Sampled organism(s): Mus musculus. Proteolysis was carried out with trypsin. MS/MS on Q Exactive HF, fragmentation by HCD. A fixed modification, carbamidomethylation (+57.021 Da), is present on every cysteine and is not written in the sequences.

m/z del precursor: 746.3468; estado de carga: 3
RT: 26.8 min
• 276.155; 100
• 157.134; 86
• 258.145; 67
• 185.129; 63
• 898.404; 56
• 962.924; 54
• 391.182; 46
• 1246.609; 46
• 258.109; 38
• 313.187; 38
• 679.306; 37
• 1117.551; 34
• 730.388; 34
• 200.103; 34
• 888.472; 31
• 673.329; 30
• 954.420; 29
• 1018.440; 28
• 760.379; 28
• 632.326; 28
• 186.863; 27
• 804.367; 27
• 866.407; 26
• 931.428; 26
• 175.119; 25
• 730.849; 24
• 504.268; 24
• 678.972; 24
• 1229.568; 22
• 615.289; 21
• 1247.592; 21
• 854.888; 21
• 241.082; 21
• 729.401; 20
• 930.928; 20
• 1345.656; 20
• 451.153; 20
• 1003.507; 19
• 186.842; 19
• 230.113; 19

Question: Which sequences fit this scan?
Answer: LAQESTM(ox)DVENDKQQLDEK
Match confidence: 99%

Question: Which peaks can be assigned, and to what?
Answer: {"157.134": "a(2)", "185.129": "b(2)", "200.103": "int AQ", "230.113": "int QE-28", "258.109": "int QE", "258.145": "y(2)-18", "276.155": "y(2)", "313.187": "b(3)", "391.182": "y(3)", "504.268": "y(4)", "615.289": "y(5)-17", "632.326": "y(5)", "673.329": "y(11)(2+)", "730.849": "y(12)(2+)", "760.379": "y(6)", "804.367": "y(13)(2+)", "854.888": "y(14)(2+)", "866.407": "y(15)-64(2+)", "888.472": "y(7)", "898.404": "y(15)(2+)", "930.928": "y(16)-64(2+)", "931.428": "y(16)-64(2+)+i", "954.420": "y(16)-17(2+)", "962.924": "y(16)(2+)", "1003.507": "y(8)", "1018.440": "y(17)-17(2+)", "1117.551": "y(9)", "1229.568": "y(10)-17", "1246.609": "y(10)", "1345.656": "y(11)"}

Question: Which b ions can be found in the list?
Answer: b2 and b3.

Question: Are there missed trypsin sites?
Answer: 1: after K13.